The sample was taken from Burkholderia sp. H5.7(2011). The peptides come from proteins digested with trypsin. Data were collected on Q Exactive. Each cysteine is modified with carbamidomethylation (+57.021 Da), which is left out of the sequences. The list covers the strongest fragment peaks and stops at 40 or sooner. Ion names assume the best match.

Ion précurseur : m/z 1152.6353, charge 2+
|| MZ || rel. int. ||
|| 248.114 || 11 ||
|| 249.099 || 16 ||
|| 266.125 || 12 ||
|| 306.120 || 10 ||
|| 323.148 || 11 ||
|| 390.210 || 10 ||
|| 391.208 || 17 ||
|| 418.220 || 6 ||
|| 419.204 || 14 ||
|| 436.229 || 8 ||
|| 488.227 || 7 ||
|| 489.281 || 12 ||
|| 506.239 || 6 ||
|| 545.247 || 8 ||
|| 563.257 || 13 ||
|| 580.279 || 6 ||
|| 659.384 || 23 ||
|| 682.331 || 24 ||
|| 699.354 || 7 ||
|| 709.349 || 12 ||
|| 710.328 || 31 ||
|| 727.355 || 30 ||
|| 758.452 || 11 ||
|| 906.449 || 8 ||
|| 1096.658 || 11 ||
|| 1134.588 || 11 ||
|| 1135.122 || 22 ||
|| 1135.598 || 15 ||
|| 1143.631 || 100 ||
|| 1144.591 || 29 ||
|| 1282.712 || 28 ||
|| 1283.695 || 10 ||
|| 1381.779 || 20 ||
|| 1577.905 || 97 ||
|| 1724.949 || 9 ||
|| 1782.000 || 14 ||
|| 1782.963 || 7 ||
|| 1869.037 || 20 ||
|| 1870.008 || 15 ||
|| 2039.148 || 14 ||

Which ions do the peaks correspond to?
390.210,y3+ +TNR
489.281,y4+ +V
659.384,y6+ +GI
758.452,y7+ +V
1096.658,y10+ +PQL
1282.712,y12+ +EG
1381.779,y13+ +V
1577.905,y15+ +PV
1724.949,y16+ +F
1782.000,y17+ +G
1869.037,y18+ +S
2039.148,y20+ +GI
266.125,b2+ +QH
323.148,b3+ +G
436.229,b4+ +I
580.279,b6+ +SG
727.355,b7+ +F
248.114,b2-H2O+
249.099,b2-NH3+
306.120,b3-NH3+
418.220,b4-H2O+
419.204,b4-NH3+
506.239,b5-NH3+
563.257,b6-NH3+
709.349,b7-H2O+
710.328,b7-NH3+
906.449,b9-NH3+
699.354,a7+
1143.631,precursor-H2O++

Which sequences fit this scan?
* QHGISGFPVVEGPQLVGIVTNR (prob. 99%)

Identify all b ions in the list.
b2, b3, b4, b6 and b7.